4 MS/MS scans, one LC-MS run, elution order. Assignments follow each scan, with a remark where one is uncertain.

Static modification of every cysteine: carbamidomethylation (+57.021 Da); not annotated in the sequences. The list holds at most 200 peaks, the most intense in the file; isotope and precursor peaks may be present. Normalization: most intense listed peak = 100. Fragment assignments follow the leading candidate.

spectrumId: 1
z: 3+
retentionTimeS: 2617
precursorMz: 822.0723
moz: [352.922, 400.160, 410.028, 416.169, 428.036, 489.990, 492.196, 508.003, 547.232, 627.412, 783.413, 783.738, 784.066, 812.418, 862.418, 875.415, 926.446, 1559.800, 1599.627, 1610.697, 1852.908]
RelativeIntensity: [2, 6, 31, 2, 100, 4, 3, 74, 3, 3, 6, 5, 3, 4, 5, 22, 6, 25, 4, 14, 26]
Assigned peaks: nothing assigned
Peptide candidates: none found

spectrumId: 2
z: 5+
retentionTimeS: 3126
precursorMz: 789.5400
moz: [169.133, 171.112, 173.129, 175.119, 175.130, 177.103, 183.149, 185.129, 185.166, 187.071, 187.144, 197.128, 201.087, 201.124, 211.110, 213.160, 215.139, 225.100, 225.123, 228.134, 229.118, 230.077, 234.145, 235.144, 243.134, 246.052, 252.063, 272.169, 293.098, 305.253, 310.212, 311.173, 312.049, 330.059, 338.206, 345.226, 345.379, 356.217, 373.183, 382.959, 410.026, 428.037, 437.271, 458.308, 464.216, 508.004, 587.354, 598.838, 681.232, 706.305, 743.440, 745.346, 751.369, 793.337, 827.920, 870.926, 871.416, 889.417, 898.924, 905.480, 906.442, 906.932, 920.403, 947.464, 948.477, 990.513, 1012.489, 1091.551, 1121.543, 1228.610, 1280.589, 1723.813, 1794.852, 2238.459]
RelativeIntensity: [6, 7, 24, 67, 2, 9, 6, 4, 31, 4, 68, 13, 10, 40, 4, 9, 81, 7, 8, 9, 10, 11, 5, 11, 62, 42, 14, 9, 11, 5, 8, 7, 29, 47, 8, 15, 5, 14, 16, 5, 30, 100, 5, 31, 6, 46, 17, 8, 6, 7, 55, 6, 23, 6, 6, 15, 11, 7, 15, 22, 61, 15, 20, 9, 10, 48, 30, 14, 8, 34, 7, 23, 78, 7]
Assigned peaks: nothing assigned
Peptide candidates: unknown

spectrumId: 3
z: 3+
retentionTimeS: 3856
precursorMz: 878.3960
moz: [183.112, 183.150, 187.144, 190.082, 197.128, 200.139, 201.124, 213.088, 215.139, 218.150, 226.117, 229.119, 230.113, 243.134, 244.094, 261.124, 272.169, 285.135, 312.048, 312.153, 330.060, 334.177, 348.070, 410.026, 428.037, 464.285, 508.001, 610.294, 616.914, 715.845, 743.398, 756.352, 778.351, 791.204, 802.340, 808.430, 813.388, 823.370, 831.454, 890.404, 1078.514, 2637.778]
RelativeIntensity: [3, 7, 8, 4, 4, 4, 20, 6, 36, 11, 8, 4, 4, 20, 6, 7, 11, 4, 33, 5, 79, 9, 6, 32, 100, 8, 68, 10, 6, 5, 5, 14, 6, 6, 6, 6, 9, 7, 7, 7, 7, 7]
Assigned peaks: nothing assigned
Peptide candidates: unassigned

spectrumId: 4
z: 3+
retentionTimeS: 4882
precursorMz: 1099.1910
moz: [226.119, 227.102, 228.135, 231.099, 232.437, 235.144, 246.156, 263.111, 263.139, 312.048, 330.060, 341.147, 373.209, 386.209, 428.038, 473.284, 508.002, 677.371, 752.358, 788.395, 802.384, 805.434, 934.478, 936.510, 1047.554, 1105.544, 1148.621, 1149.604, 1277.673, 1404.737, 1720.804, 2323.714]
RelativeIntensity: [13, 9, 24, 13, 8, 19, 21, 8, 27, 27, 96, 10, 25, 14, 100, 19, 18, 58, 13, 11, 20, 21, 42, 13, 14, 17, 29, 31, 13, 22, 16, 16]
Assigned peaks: 246.156: y2, 473.284: y4, 677.371: y6, 805.434: y7, 934.478: y8, 1047.554: y9, 1148.621: y10, 1404.737: y12, 788.395: y7-NH3, 752.358: b8-H2O
Peptide candidates:
1. NPSLEASAIDDIYWGCVQQTLEQGFNIAR (prob. 0.90)
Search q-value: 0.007

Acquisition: Proteins were cut into peptides with trypsin.